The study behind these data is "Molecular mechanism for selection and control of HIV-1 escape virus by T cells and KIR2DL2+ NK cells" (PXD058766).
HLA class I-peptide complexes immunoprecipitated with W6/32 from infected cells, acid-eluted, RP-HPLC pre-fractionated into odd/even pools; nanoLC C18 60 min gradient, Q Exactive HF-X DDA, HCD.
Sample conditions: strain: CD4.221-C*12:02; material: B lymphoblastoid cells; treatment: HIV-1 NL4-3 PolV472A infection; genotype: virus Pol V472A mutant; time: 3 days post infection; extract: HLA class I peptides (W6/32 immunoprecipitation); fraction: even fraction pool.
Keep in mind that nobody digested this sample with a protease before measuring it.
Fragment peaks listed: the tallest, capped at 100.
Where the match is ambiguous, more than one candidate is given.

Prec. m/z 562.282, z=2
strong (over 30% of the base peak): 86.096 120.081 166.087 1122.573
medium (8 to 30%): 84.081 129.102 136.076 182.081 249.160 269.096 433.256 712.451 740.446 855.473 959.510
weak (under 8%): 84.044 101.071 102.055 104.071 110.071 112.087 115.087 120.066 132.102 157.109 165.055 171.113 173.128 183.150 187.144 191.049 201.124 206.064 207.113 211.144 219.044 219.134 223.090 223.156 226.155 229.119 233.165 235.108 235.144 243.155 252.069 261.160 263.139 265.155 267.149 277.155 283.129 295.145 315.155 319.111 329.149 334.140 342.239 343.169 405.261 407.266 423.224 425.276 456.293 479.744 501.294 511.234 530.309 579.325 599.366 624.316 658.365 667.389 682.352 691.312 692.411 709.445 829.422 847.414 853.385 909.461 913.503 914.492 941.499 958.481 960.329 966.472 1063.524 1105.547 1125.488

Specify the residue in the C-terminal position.
Phenylalanine, symbol F.

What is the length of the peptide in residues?
The peptide has 9 residues.

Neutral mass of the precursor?
1122.549 Da, obtained as 2 × (m/z − 1.00728).

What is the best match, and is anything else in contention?
* YLRPPIDCF	0.99

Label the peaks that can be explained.
166.087 y1 | 269.096 y2 | 691.312 y6 | 847.414 y7 | 277.155 b2 | 433.256 b3 | 530.309 b4 | 740.446 b6 | 855.473 b7 | 958.481 b8 | 479.744 b8++ | 249.160 a2 | 405.261 a3 | 712.451 a6 | 183.150 int. PI-CO | 191.049 int. DC-CO | 201.124 int. ID-CO | 211.144 int. PI | 219.044 int. DC | 229.119 int. ID | 423.224 int. PPID | 86.096 imm L/I | 112.087 imm R-NH3 | 120.081 imm F | 136.076 imm Y

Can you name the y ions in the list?
y1, y2, y6 and y7.

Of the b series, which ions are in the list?
b2, b3, b4, b6, b7 and b8.